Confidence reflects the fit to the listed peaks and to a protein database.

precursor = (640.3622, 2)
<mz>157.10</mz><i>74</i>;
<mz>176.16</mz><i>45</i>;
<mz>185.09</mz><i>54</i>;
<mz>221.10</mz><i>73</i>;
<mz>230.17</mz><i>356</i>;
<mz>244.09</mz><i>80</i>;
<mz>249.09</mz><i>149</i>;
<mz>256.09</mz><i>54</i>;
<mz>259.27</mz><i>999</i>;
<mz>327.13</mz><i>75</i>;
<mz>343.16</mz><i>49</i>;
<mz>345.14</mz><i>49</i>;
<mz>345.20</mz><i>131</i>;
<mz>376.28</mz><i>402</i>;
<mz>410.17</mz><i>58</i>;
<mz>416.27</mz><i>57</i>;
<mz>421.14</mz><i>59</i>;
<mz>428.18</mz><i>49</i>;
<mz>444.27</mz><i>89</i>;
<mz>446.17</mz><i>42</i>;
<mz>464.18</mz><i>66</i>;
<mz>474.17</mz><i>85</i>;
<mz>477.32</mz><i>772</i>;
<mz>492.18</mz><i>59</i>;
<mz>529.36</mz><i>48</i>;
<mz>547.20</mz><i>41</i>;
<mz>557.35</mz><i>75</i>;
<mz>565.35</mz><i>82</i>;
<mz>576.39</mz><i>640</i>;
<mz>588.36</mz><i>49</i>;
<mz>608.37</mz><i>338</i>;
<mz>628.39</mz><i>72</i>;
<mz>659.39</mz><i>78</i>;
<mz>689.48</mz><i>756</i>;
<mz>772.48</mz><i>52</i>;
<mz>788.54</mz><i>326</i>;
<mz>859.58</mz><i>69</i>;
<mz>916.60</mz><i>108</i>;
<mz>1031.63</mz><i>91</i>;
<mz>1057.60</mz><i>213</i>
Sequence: M[Oxidation]TDGAVLVTK[TMT6plex] (confidence 99%)
Monoisotopic mass: 1278.7056 Da; Explained intensity: 62%
Ion assignments:
<mz>157.10</mz><i>74</i> <unassigned>;
<mz>176.16</mz><i>45</i> <unassigned>;
<mz>185.09</mz><i>54</i> <b2-CH4SO>;
<mz>221.10</mz><i>73</i> <a2>;
<mz>230.17</mz><i>356</i> <intact tag>;
<mz>244.09</mz><i>80</i> <internal-DGA>;
<mz>249.09</mz><i>149</i> <b2>;
<mz>256.09</mz><i>54</i> <unassigned>;
<mz>259.27</mz><i>999</i> <unassigned>;
<mz>327.13</mz><i>75</i> <unassigned>;
<mz>343.16</mz><i>49</i> <internal-DGAV>;
<mz>345.14</mz><i>49</i> <internal-TDGA>;
<mz>345.20</mz><i>131</i> <unassigned>;
<mz>376.28</mz><i>402</i> <y1>;
<mz>410.17</mz><i>58</i> <unassigned>;
<mz>416.27</mz><i>57</i> <unassigned>;
<mz>421.14</mz><i>59</i> <b4>;
<mz>428.18</mz><i>49</i> <b5-CH4SO>;
<mz>444.27</mz><i>89</i> <unassigned>;
<mz>446.17</mz><i>42</i> <unassigned>;
<mz>464.18</mz><i>66</i> <a5>;
<mz>474.17</mz><i>85</i> <b5-H2O>;
<mz>477.32</mz><i>772</i> <y2>;
<mz>492.18</mz><i>59</i> <b5>;
<mz>529.36</mz><i>48</i> <unassigned>;
<mz>547.20</mz><i>41</i> <unassigned>;
<mz>557.35</mz><i>75</i> <unassigned>;
<mz>565.35</mz><i>82</i> <unassigned>;
<mz>576.39</mz><i>640</i> <y3>;
<mz>588.36</mz><i>49</i> <unassigned>;
<mz>608.37</mz><i>338</i> <unassigned>;
<mz>628.39</mz><i>72</i> <unassigned>;
<mz>659.39</mz><i>78</i> <unassigned>;
<mz>689.48</mz><i>756</i> <y4>;
<mz>772.48</mz><i>52</i> <unassigned>;
<mz>788.54</mz><i>326</i> <y5>;
<mz>859.58</mz><i>69</i> <y6>;
<mz>916.60</mz><i>108</i> <y7>;
<mz>1031.63</mz><i>91</i> <y8>;
<mz>1057.60</mz><i>213</i> <unassigned>

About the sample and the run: Species of origin: Bacillus subtilis PY79. Sample conditions: strain: PY79; material: mature spores; extract: high pH reversed-phase peptide fraction; fraction: 2. Digestion enzyme: trypsin. Data were collected on Orbitrap Fusion.